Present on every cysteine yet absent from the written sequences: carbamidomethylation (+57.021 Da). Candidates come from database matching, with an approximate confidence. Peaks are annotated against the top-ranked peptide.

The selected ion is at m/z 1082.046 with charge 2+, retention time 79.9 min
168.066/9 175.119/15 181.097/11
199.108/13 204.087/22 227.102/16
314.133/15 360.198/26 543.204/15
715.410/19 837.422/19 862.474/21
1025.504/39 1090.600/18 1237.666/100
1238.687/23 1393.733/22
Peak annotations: y11 = 1237.67 | y20 2+ = 1025.50 | y4 = 360.20 | y13 = 1393.73 | y8 = 862.47 | y7 = 715.41 | y10 = 1090.60 | internal-PE = 227.10 | internal-PESGGD = 543.20 | internal-PES = 314.13 | y1 = 175.12 | internal-PE-CO = 199.11
Likeliest peptide: IPESGGDNGVFDIFELIGGAR
Conf.: 0.90
Mods: none | Theoretical neutral mass: 2162.0644 Da | Explained intensity: 79% | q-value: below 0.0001 | Protein match: Thrombospondin-1 (Thbs1, P35441) | Species: Mus musculus | Order not fixed by the main ion series: P2-N8, G9-V10, D12-I13, E15-I17, G18-A20

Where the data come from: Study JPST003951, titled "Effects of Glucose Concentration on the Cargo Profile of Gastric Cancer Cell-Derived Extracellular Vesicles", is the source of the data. Species of origin: Mus musculus. Conditions of this sample: strain: GAN-KP gastric cancer cells; material: extracellular vesicles from conditioned medium. Enzyme: trypsin. Measured on Q Exactive.